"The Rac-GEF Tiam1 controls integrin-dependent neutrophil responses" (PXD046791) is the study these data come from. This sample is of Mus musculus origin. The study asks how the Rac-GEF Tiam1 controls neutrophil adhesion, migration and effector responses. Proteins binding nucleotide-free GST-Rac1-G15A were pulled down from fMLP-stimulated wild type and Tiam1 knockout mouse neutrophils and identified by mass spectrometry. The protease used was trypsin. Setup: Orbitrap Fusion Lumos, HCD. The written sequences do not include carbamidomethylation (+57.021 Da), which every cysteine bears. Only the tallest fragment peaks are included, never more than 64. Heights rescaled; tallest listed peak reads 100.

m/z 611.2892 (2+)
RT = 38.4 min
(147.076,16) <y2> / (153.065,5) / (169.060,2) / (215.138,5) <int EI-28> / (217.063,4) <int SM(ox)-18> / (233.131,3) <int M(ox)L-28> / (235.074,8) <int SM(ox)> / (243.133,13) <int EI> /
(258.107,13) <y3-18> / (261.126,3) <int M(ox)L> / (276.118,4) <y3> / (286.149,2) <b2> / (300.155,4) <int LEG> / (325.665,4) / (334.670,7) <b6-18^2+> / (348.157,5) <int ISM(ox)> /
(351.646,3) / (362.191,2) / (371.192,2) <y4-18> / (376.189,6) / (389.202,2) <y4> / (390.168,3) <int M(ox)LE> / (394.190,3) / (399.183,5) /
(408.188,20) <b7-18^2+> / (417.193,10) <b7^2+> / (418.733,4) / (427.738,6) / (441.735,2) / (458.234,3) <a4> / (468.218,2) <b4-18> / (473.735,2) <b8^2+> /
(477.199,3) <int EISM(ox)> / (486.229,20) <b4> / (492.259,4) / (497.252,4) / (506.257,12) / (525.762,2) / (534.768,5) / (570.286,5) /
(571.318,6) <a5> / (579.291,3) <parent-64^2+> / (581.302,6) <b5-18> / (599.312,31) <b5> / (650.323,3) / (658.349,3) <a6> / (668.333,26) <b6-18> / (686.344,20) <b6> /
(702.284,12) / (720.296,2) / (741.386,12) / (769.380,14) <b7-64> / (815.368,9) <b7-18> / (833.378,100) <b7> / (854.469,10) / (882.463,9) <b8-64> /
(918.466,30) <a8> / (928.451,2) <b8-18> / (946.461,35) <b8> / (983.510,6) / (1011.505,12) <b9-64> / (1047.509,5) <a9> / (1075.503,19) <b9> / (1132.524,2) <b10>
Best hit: ERAEISM(ox)LEGA
Certainty: 0.99
Calculated monoisotopic mass: 1220.5707 Da; Precursor mass error: -5.6 ppm; Bond coverage: 8 of 10; Source protein: Glutathione S-transferase class-mu 26 kDa isozyme (P08515); Organism: Schistosoma japonicum; Termini: one end was not made by the enzyme; Stretches of unproven order: E1-R2, A3-E4